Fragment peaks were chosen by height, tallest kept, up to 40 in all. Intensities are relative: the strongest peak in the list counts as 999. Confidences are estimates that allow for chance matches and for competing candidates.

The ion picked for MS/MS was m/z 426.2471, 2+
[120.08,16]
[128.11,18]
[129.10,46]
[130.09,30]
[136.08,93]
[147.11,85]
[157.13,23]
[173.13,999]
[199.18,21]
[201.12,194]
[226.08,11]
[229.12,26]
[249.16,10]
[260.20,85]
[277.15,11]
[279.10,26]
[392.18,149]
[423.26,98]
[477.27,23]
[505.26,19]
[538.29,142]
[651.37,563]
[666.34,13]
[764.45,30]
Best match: SLLDYLK
Reliability: 0.99
Other possibilities: none in contention
Formula: C40H66N8O12
Precursor error: -0.4 ppm
Share of listed intensity explained: 95%
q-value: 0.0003
Residues the ladder does not order: none
Labelled peaks: 129.10 = y1-H2O+ | 130.09 = y1-NH3+ | 136.08 = immonium Y | 147.11 = y1+ | 173.13 = a2+ | 201.12 = b2+ | 229.12 = LD internal | 249.16 = YL-CO internal | 260.20 = y2+ | 277.15 = YL internal | 279.10 = DY internal | 392.18 = LDY internal | 423.26 = y3+ | 505.26 = LLDY internal | 538.29 = y4+ | 651.37 = y5+ | 764.45 = y6+

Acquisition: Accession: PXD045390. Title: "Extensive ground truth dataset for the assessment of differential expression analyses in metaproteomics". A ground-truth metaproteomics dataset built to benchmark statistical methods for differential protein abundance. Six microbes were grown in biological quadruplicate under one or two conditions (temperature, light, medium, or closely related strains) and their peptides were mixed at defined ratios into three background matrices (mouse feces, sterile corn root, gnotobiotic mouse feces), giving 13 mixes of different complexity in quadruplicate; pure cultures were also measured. Protease used: trypsin. The instrument in this experiment was Orbitrap Exploris 480; ions were fragmented by HCD.